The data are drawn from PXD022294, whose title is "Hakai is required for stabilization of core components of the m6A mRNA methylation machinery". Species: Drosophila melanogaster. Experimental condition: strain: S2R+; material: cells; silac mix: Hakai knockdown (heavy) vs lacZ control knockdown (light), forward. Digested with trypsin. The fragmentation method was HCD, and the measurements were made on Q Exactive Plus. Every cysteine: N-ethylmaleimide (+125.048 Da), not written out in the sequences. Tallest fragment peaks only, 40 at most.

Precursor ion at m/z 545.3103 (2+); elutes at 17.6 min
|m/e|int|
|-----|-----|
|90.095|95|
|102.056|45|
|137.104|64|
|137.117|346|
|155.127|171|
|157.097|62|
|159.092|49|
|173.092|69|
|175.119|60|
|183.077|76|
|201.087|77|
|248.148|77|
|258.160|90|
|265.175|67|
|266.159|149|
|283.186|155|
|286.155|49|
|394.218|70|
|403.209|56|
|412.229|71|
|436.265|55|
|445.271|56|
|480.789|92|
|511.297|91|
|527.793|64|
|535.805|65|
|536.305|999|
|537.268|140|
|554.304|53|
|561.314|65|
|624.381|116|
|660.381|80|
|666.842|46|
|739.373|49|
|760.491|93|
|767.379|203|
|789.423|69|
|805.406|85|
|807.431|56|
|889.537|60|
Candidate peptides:
#1 EAEK[Label:13C(6)15N(2)]LVEQK[Label:13C(6)15N(2)] (confidence 99%)
Modified residues: a heavy SILAC label on K4 and a heavy SILAC label on K9
Elemental formula: C34[13C]12H80N8[15N]4O17
Monoisotopic mass: 1088.6048 Da
Precursor error: +1.1 ppm
Explained intensity: 71%
Bonds covered: 8 of 8
Order taken from the database: none
Assignments: a1 = 102.056, y1-18 = 137.117, y1 = 155.127, a2 = 173.092, b2-18 = 183.077, b2 = 201.087, y2-18 = 265.175, y2-17 = 266.159, y2 = 283.186, y3-18 = 394.218, y3 = 412.229, y7-18^2 = 436.265, y7^2 = 445.271, y8^2 = 480.789, y4 = 511.297, prec-18^2 = 536.305, b5-18 = 561.314, y5 = 624.381, b6-18 = 660.381, y6 = 760.491, b7-18 = 789.423, b7 = 807.431, y7 = 889.537